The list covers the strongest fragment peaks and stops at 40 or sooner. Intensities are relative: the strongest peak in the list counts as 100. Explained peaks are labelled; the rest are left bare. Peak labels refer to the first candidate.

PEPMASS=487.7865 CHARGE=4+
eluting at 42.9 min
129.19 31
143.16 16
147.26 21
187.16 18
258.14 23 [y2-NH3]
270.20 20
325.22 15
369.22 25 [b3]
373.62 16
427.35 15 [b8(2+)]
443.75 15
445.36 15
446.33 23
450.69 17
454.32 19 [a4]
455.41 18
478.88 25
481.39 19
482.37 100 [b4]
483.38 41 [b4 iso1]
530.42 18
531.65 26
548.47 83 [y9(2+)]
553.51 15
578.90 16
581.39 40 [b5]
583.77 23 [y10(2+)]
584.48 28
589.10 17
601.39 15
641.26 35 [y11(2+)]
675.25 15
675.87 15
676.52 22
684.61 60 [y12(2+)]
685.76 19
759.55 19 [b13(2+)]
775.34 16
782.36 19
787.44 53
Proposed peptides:
1. RVILVSNAPRPWQGVQK	99%
Molecular formula: C88H146N28O22
Calculated mass: 1947.1166 Da
Matched intensity: 46%
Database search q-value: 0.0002
Residues the ladder does not order: R1-I3, P9-Q13, G14-K17

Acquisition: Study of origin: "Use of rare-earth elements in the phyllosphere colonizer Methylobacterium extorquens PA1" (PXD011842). Sample source (organism): Methylorubrum extorquens PA1. Sample conditions: strain: PA1; material: bacterial cells. Digestion of the proteins employed trypsin. Instrument and fragmentation method: Orbitrap Fusion, HCD. Low-resolution MS/MS; allow 0.5 m/z on fragment masses.